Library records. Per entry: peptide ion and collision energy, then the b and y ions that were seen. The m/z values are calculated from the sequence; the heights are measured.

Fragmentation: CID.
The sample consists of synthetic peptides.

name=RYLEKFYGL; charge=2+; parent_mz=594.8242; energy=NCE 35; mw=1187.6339
peak_mz | RA | assignment
---: | ---: | ---:
189.123 | 5 | y2
320.172 | 5 | b2
352.187 | 34 | y3
419.235 | 16 | b6(2+)
433.256 | 34 | b3
435.242 | 5 | y7(2+)
499.255 | 11 | y4
500.766 | 100 | b7(2+)
516.774 | 5 | y8(2+)
529.277 | 43 | b8(2+)
562.298 | 68 | b4
627.350 | 16 | y5
690.393 | 98 | b5
756.393 | 5 | y6
837.462 | 86 | b6
869.477 | 2 | y7
1000.525 | 11 | b7
1032.540 | 7 | y8

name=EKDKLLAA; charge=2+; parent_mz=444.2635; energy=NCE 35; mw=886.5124
peak_mz | RA | assignment
---: | ---: | ---:
161.092 | 27 | y2
258.145 | 9 | b2
274.176 | 7 | y3
315.695 | 4 | y6(2+)
364.221 | 9 | b6(2+)
373.172 | 9 | b3
379.742 | 49 | y7(2+)
387.260 | 16 | y4
399.740 | 100 | b7(2+)
515.355 | 16 | y5
614.351 | 2 | b5
630.382 | 69 | y6
727.435 | 33 | b6
758.477 | 2 | y7
798.472 | 13 | b7

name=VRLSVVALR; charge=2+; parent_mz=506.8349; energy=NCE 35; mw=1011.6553
peak_mz | RA | assignment
---: | ---: | ---:
175.119 | 34 | y1
228.650 | 4 | b4(2+)
229.658 | 6 | y4(2+)
256.177 | 29 | b2
278.184 | 1 | b5(2+)
288.203 | 7 | y2
327.719 | 3 | b6(2+)
359.240 | 10 | y3
363.237 | 5 | b7(2+)
369.261 | 6 | b3
379.250 | 7 | y7(2+)
456.293 | 11 | b4
457.301 | 18 | y8(2+)
458.309 | 25 | y4
555.361 | 15 | b5
557.377 | 20 | y5
644.409 | 51 | y6
654.430 | 33 | b6
725.467 | 61 | b7
757.493 | 100 | y7
838.551 | 62 | b8

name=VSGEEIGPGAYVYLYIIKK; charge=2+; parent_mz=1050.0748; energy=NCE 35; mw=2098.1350
peak_mz | RA | assignment
---: | ---: | ---:
373.172 | 1 | b4
388.292 | 2 | y3
501.376 | 4 | y4
502.214 | 5 | b5
615.298 | 6 | b6
664.439 | 6 | y5
665.892 | 2 | y11(2+)
672.320 | 5 | b7
714.419 | 5 | y12(2+)
742.929 | 7 | y13(2+)
769.373 | 1 | b8
777.523 | 5 | y6
826.394 | 1 | b9
863.993 | 8 | y15(2+)
897.431 | 6 | b10
928.514 | 3 | y16(2+)
940.587 | 14 | y7
957.025 | 14 | y17(2+)
977.022 | 1 | b18(2+)
1000.541 | 8 | y18(2+)
1039.655 | 9 | y8
1060.495 | 2 | b11
1159.563 | 6 | b12
1202.718 | 22 | y9
1273.755 | 7 | y10
1322.626 | 4 | b13
1330.777 | 5 | y11
1427.830 | 63 | y12
1435.710 | 5 | b14
1484.851 | 100 | y13
1597.935 | 15 | y14
1598.774 | 16 | b15
1711.858 | 4 | b16
1726.978 | 3 | y15
1824.942 | 3 | b17

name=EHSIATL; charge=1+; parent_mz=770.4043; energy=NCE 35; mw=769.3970
peak_mz | RA | assignment
---: | ---: | ---:
233.150 | 2 | y2
267.109 | 10 | b2
354.141 | 11 | b3
417.271 | 1 | y4
467.225 | 15 | b4
504.303 | 13 | y5
538.262 | 85 | b5
639.310 | 100 | b6
641.362 | 8 | y6

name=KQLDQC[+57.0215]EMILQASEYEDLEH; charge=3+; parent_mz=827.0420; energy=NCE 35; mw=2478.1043
peak_mz | RA | assignment
---: | ---: | ---:
285.119 | 2 | y2
370.245 | 3 | b3
398.203 | 8 | y3
485.272 | 5 | b4
511.209 | 1 | y8(2+)
513.230 | 24 | y4
517.226 | 5 | b8(2+)
546.728 | 1 | y9(2+)
573.768 | 20 | b9(2+)
610.757 | 9 | y10(2+)
613.330 | 5 | b5
630.310 | 28 | b10(2+)
642.273 | 30 | y5
667.299 | 16 | y11(2+)
694.339 | 50 | b11(2+)
723.841 | 4 | y12(2+)
729.858 | 100 | b12(2+)
773.361 | 37 | b6
789.361 | 3 | y13(2+)
805.336 | 80 | y6
837.895 | 11 | b14(2+)
853.883 | 2 | y14(2+)
902.404 | 6 | b7
919.427 | 38 | b15(2+)
933.898 | 2 | y15(2+)
934.379 | 36 | y7
983.948 | 52 | b16(2+)
997.927 | 5 | y16(2+)
1021.411 | 90 | y8
1033.444 | 14 | b8
1041.461 | 24 | b17(2+)
1055.441 | 3 | y17(2+)
1092.448 | 46 | y9
1098.003 | 11 | b18(2+)
1111.983 | 2 | y18(2+)
1146.528 | 27 | b9
1162.525 | 18 | b19(2+)
1176.012 | 4 | y19(2+)
1220.507 | 17 | y10
1259.612 | 15 | b10
1333.591 | 6 | y11
1387.671 | 4 | b11
1458.708 | 1 | b12

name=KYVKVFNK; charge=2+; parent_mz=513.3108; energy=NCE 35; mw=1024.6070
peak_mz | RA | assignment
---: | ---: | ---:
261.156 | 8 | y2
292.166 | 8 | b2
391.234 | 15 | b3
408.224 | 20 | y3
440.258 | 5 | b7(2+)
449.263 | 65 | y7(2+)
507.293 | 18 | y4
519.329 | 2 | b4
618.397 | 12 | b5
635.388 | 25 | y5
734.456 | 58 | y6
765.466 | 8 | b6
879.509 | 25 | b7
897.519 | 100 | y7

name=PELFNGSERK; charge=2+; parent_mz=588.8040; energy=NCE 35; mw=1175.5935
peak_mz | RA | assignment
---: | ---: | ---:
227.103 | 52 | b2
303.214 | 23 | y2
340.187 | 42 | b3
345.680 | 10 | y6(2+)
419.214 | 3 | y7(2+)
432.257 | 6 | y3
475.756 | 100 | y8(2+)
487.255 | 13 | b4
515.751 | 32 | b9(2+)
519.289 | 10 | y4
540.278 | 42 | y9(2+)
576.310 | 55 | y5
601.298 | 3 | b5
690.353 | 81 | y6
837.421 | 81 | y7
874.394 | 16 | b8
950.505 | 84 | y8
1030.495 | 32 | b9
1079.548 | 10 | y9

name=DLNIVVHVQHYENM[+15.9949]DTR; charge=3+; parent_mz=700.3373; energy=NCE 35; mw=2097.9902
peak_mz | RA | assignment
---: | ---: | ---:
229.118 | 3 | b2
276.167 | 34 | y2
326.640 | 1 | y5(2+)
343.161 | 15 | b3
456.245 | 9 | b4
472.693 | 1 | y7(2+)
509.788 | 2 | b9(2+)
538.229 | 3 | y4
541.222 | 6 | y8(2+)
555.314 | 6 | b5
578.317 | 7 | b10(2+)
605.251 | 3 | y9(2+)
652.272 | 5 | y5
654.382 | 12 | b6
659.849 | 6 | b11(2+)
723.315 | 21 | y11(2+)
724.370 | 5 | b12(2+)
772.849 | 48 | y12(2+)
781.315 | 8 | y6
791.441 | 5 | b7
822.383 | 100 | y13(2+)
854.909 | 4 | b14(2+)
878.925 | 33 | y14(2+)
890.509 | 4 | b8
912.423 | 92 | b15(2+)
935.947 | 57 | y15(2+)
944.378 | 9 | y7
962.947 | 2 | b16(2+)
1018.568 | 5 | b9
1081.437 | 3 | y8
1155.627 | 1 | b10
1209.495 | 2 | y9

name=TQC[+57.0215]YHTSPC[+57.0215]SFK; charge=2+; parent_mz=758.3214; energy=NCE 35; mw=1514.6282
peak_mz | RA | assignment
---: | ---: | ---:
230.114 | 8 | b2
294.181 | 5 | y2
381.213 | 11 | y3
390.144 | 15 | b3
482.221 | 8 | y8(2+)
541.244 | 6 | y4
553.208 | 6 | b4
568.218 | 3 | b9(2+)
611.734 | 3 | b10(2+)
638.297 | 77 | y5
643.768 | 100 | y10(2+)
685.269 | 5 | b11(2+)
690.266 | 44 | b5
707.798 | 9 | y11(2+)
725.329 | 68 | y6
791.314 | 35 | b6
826.376 | 85 | y7
878.346 | 38 | b7
963.435 | 80 | y8
975.399 | 2 | b8
1126.499 | 44 | y9
1135.430 | 9 | b9
1222.462 | 6 | b10
1286.529 | 48 | y10
1369.530 | 12 | b11

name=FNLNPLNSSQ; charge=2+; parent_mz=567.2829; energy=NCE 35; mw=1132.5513
peak_mz | RA | assignment
---: | ---: | ---:
234.108 | 9 | y2
262.119 | 12 | b2
321.140 | 15 | y3
375.203 | 9 | b3
435.183 | 21 | y4
489.246 | 97 | b4
548.267 | 18 | y5
586.298 | 6 | b5
645.320 | 100 | y6
699.382 | 24 | b6
759.363 | 18 | y7
813.425 | 24 | b7
872.447 | 6 | y8
900.457 | 6 | b8
986.490 | 47 | y9
987.489 | 41 | b9

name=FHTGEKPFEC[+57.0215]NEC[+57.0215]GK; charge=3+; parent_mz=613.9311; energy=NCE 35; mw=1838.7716
peak_mz | RA | assignment
---: | ---: | ---:
285.135 | 32 | b2
364.165 | 4 | y3
386.182 | 3 | b3
493.208 | 1 | y4
537.256 | 1 | b9(2+)
570.726 | 3 | y9(2+)
572.246 | 3 | b5
634.774 | 5 | y10(2+)
699.295 | 1 | y11(2+)
700.341 | 1 | b6
727.806 | 71 | y12(2+)
738.814 | 2 | b12(2+)
767.281 | 3 | y6
778.329 | 100 | y13(2+)
846.859 | 1 | y14(2+)
847.340 | 3 | b14(2+)
896.324 | 2 | y7
1140.445 | 6 | y9

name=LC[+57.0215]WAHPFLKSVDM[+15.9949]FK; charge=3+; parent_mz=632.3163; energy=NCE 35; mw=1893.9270
peak_mz | RA | assignment
---: | ---: | ---:
274.122 | 9 | b2
435.723 | 1 | y7(2+)
441.217 | 4 | y3
460.201 | 2 | b3
531.238 | 2 | b4
556.244 | 3 | y4
565.799 | 2 | y9(2+)
577.302 | 2 | b9(2+)
614.326 | 25 | y10(2+)
620.818 | 7 | b10(2+)
655.312 | 2 | y5
668.297 | 4 | b5
670.353 | 2 | b11(2+)
682.855 | 11 | y11(2+)
718.374 | 19 | y12(2+)
727.866 | 8 | b12(2+)
742.344 | 7 | y6
811.413 | 100 | y13(2+)
870.439 | 1 | y7
874.918 | 3 | b14(2+)
891.429 | 11 | y14(2+)
1025.503 | 2 | b8
1227.644 | 2 | y10